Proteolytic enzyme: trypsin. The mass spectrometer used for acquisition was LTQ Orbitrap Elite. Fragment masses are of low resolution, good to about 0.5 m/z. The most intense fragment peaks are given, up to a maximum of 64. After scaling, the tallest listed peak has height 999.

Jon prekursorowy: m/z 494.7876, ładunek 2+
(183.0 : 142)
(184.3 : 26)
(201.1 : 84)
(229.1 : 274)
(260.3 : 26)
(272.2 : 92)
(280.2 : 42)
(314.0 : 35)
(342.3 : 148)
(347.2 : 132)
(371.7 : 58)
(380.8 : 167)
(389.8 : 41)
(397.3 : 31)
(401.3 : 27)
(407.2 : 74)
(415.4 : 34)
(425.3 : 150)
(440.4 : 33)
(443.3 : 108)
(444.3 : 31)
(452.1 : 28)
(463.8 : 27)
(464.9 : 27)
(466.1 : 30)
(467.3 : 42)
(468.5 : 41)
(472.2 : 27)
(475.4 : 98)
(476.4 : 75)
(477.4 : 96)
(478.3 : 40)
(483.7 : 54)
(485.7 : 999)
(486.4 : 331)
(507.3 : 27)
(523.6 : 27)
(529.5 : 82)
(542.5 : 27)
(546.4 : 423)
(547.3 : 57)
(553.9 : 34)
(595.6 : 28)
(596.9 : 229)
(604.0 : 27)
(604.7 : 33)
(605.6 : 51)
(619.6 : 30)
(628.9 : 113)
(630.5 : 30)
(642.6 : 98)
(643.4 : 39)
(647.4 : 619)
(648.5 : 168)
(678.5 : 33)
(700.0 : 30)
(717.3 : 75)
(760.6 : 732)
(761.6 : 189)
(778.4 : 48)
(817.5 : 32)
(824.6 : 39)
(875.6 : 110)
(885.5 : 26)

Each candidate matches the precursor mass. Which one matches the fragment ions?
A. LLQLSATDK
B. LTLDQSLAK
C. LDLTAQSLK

Candidate C. Matched b and y ions per candidate: 2 for A, 3 for B and 12 for C.

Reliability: 0.99
Peak identities: 201.1 is a2, 229.1 is b2, 260.3 is y2, 342.3 is b3, 347.2 is y3, 380.8 is y7^2, 425.3 is b4-H2O, 443.3 is b4, 444.3 is b4 isotope, 475.4 is y4, 485.7 is prec-H2O^2, 546.4 is y5, 547.3 is y5 isotope, 647.4 is y6, 648.5 is y6 isotope, 760.6 is y7, 761.6 is y7 isotope, 875.6 is y8